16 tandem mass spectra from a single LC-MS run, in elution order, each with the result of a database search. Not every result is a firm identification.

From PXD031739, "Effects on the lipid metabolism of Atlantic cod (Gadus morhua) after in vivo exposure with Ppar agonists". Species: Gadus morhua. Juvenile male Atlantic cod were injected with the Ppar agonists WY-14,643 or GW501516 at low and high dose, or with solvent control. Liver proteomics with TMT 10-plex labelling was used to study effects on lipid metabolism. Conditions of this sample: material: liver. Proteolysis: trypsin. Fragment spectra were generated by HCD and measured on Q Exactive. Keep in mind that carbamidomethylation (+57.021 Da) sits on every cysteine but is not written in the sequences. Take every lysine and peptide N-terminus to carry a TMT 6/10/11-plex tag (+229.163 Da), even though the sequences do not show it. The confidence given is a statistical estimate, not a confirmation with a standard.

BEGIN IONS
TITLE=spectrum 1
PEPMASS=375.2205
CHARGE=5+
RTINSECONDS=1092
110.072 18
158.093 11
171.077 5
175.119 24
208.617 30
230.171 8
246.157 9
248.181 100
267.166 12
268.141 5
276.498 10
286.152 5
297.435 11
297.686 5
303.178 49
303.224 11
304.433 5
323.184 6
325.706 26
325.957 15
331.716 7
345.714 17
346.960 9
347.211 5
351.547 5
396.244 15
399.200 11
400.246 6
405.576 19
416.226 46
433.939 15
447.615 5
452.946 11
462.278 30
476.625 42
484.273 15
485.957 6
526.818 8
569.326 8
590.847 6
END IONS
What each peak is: no ion series assigned
Leading candidate: unknown

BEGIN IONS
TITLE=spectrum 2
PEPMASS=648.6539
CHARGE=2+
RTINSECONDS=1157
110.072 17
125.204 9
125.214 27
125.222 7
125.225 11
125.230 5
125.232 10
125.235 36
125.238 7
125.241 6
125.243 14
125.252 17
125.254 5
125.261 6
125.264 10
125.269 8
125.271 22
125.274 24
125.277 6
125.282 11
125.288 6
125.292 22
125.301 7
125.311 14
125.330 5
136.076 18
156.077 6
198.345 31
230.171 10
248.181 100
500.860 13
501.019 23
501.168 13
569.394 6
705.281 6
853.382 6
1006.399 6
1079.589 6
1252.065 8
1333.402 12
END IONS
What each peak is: no ion series assigned
Leading candidate: not identified

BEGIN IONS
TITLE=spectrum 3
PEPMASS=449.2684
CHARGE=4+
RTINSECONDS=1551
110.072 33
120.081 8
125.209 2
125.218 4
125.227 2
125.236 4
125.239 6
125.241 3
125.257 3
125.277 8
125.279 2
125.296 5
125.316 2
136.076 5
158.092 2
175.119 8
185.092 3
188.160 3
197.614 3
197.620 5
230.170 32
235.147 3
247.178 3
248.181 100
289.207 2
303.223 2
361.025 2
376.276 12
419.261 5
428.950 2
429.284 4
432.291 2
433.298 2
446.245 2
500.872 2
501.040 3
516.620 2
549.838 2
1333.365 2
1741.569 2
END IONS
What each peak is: no ion series assigned
Leading candidate: no confident match

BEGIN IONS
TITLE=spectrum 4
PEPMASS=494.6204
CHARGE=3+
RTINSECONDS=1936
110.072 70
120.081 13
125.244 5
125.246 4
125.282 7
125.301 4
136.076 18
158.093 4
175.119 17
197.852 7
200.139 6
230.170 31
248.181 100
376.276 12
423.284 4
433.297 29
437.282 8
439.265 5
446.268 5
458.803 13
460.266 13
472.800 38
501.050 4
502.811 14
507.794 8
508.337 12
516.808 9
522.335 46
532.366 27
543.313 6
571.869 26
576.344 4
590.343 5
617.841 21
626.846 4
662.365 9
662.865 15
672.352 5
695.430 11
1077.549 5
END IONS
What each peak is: no ion series assigned
Leading candidate: unassigned

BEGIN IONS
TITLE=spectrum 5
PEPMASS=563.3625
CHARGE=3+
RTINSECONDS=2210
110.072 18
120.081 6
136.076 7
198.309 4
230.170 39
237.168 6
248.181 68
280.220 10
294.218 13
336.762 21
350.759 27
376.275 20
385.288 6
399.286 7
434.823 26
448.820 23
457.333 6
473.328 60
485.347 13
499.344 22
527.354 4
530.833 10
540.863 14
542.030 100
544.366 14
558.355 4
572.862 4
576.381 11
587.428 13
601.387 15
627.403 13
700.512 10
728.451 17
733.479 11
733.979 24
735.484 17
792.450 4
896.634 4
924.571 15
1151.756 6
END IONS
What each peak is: y1 = 376.275 | y2 = 473.328 | y2(2+) = 237.168 | b1 = 587.428 | b1(2+) = 294.218 | b2 = 700.512 | b2(2+) = 350.759 | cleaved tag = 230.170
Leading candidate: KLLECLPK
Confidence: very weak
Could also be: -

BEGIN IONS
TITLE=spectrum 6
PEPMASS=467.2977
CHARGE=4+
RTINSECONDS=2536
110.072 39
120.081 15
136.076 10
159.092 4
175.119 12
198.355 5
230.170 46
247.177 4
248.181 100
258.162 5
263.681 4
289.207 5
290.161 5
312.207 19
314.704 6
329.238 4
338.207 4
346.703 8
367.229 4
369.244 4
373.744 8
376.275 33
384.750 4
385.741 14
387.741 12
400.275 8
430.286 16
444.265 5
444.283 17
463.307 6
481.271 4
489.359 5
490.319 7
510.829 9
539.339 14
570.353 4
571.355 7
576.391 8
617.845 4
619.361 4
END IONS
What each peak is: y1 = 376.275 | y2 = 490.319 | y3 = 619.361 | b5(2+) = 384.750 | b7-NH3(2+) = 510.829 | cleaved tag = 230.170
Leading candidate: RPTALLRPLENK
Confidence: moderate
Could also be: -

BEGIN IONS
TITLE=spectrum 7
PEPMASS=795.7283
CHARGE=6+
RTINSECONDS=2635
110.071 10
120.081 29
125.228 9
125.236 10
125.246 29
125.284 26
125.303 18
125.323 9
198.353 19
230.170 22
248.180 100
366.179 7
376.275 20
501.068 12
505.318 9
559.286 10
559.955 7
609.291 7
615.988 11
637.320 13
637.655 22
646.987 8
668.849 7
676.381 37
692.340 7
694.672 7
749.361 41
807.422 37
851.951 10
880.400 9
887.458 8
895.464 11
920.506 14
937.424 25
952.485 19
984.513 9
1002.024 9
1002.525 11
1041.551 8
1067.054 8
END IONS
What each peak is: no ion series assigned
Leading candidate: unassigned

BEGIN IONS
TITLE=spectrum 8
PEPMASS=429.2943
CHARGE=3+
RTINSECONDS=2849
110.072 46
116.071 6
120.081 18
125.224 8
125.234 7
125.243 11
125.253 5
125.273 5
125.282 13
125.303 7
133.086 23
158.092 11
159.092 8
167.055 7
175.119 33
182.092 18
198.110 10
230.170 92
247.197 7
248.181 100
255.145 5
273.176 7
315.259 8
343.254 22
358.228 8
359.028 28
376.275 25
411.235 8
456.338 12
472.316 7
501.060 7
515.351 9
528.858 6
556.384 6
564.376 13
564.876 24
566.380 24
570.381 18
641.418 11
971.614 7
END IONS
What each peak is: y1 = 175.119 | y6(2+) = 472.316 | b1 = 343.254 | b2 = 456.338 | b3 = 570.381 | b4 = 641.418 | b6(2+) = 556.384 | y1-NH3 = 158.092 | y2-NH3 = 515.351 | a1 = 315.259 | cleaved tag = 230.170
Leading candidate: ILNALKR
Confidence: weak
Could also be: LLNAIKR - weak

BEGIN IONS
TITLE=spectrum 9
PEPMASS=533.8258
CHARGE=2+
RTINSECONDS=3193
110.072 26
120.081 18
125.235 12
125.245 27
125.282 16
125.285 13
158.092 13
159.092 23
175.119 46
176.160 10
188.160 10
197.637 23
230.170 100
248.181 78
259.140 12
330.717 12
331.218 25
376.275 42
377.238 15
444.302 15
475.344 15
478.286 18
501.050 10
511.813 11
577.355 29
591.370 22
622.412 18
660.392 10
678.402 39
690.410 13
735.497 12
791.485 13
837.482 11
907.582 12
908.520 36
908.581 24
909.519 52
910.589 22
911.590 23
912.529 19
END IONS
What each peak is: y1 = 175.119 | y6 = 690.410 | b1 = 377.238 | b2 = 478.286 | b3 = 577.355 | b4 = 678.402 | b5 = 791.485 | y1-NH3 = 158.092 | y2-NH3 = 259.140 | b4-H2O = 660.392 | Imm-F = 120.081 | cleaved tag = 230.170
Leading candidate: FTVTLTR
Confidence: strong
Could also be: FTLSTLR - very weak
Monoisotopic mass: 1065.6385 Da
Precursor error: -1.4 ppm
Order taken from the database: none

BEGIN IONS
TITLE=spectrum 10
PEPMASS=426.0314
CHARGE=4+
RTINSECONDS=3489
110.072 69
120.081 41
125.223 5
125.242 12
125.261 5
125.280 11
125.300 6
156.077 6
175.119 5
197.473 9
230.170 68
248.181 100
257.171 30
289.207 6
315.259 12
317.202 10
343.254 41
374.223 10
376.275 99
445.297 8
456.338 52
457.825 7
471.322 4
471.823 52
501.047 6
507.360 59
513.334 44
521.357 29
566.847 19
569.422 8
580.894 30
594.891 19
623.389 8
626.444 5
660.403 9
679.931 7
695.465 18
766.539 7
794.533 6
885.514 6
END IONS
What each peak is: no ion series assigned
Leading candidate: unidentified

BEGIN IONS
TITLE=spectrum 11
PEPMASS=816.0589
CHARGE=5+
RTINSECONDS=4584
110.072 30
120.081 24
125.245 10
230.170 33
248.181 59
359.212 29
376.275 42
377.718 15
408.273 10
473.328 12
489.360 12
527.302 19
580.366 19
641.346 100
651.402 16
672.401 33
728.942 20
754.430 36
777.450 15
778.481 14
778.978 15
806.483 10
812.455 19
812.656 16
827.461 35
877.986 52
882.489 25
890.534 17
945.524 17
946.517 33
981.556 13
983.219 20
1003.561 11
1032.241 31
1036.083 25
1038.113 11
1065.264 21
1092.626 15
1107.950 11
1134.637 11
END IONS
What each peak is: no ion series assigned
Leading candidate: unknown

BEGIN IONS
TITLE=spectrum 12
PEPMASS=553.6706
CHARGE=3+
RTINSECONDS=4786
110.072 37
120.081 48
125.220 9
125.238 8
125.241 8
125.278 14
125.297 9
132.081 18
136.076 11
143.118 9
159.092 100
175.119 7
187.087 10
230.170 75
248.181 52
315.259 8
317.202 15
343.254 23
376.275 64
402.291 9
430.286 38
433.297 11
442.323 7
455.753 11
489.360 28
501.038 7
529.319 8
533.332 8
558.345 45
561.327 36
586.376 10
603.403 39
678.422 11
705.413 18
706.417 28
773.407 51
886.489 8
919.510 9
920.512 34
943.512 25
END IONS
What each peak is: y1 = 376.275 | y2 = 489.360 | y3 = 603.403 | b1 = 343.254 | b2 = 430.286 | b3 = 561.327 | b5 = 773.407 | b6 = 886.489 | b7 = 943.512 | y3-NH3 = 586.376 | a1 = 315.259 | a2 = 402.291 | a3 = 533.332 | cleaved tag = 230.170
Leading candidate: LSMPDLGINLK
Confidence: very strong
Could also be: -
Monoisotopic mass: 1657.9843 Da
Precursor error: +3.4 ppm
Protein: AHNAK nucleoprotein (A0A8C5BC92)
Protein positions: 6030-6040
Order taken from the database: P4-D5

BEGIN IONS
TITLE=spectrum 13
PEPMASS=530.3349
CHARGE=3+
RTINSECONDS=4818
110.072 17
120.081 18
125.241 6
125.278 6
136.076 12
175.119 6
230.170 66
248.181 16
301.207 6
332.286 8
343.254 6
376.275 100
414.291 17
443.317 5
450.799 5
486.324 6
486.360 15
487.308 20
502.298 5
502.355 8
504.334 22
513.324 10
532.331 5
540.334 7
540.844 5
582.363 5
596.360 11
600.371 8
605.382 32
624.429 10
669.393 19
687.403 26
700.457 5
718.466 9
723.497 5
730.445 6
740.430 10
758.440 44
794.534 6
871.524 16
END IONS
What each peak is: y1 = 376.275 | y2 = 504.334 | y3 = 605.382 | y4 = 718.466 | b1 = 301.207 | b2 = 414.291 | b3 = 600.371 | b4 = 687.403 | b5 = 758.440 | b6 = 871.524 | y2-H2O = 486.324 | y2-NH3 = 487.308 | y4-H2O = 700.457 | b3-H2O = 582.363 | b4-H2O = 669.393 | b5-H2O = 740.430 | a5 = 730.445 | cleaved tag = 230.170
Leading candidate: ALWSALLTQK
Confidence: very strong
Could also be: -
Monoisotopic mass: 1587.9754 Da
Precursor error: +4.7 ppm
Protein: UDP-glucose ceramide glucosyltransferase-like 1 (UGGT2, A0A8C5FNT6)
Protein positions: 785-794
Order taken from the database: none

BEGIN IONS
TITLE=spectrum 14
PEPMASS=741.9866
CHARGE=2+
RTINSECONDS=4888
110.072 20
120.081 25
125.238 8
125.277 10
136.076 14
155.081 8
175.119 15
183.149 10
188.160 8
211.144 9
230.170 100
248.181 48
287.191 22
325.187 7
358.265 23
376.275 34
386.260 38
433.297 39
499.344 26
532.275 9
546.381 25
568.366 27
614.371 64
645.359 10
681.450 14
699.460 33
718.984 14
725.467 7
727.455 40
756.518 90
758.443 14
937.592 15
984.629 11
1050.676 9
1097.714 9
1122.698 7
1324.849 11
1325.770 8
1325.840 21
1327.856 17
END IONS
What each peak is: y1 = 376.275 | y5 = 756.518 | y7 = 984.629 | y1-H2O = 358.265 | cleaved tag = 230.170
Leading candidate: IRDLPGLLK
Confidence: weak
Could also be: IRDLPLGLK - very weak
Further peaks fit a co-eluting peptide: MGNILPLNLIR (2+, m/z 741.96): y1 = 175.119 | b3 = 532.275 | b4 = 645.359 | y6 = 725.467 | b5 = 758.443 | y10 = 1122.698

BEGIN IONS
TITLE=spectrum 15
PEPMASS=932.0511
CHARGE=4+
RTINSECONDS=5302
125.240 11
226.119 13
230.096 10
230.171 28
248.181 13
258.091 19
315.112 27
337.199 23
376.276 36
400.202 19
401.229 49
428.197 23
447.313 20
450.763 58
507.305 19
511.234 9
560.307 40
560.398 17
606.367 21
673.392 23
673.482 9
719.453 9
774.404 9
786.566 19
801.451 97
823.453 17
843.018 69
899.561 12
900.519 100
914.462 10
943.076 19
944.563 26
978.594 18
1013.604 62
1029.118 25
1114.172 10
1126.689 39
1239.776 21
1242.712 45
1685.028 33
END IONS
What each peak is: no ion series assigned
Leading candidate: no confident match

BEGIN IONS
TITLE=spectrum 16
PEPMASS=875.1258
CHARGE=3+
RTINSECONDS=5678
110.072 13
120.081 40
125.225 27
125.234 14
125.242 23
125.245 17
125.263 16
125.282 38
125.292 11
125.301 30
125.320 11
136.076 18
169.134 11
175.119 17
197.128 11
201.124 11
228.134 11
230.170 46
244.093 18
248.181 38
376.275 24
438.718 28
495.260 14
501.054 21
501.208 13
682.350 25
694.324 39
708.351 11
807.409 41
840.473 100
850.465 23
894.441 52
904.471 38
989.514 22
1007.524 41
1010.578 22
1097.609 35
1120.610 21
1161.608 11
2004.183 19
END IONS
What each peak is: y1 = 175.119 | y6 = 708.351 | y8 = 904.471 | y11 = 1161.608 | b4 = 694.324 | b5 = 807.409 | b6 = 894.441 | b7 = 1007.524 | b8 = 1120.610 | y8-CH4SO = 840.473 | y10-CH4SO = 1010.578 | y11-CH4SO = 1097.609 | b7-H2O = 989.514 | Imm-F = 120.081 | cleaved tag = 230.170
Leading candidate: DDSFLSLLNEVSGLPVAAM[+15.9949]PFR
Confidence: strong
Could also be: -
Monoisotopic mass: 2622.3566 Da
Precursor error: -0.4 ppm
Order taken from the database: D1-F4, N9-V11, S12-L14, P15-V16, A17-F21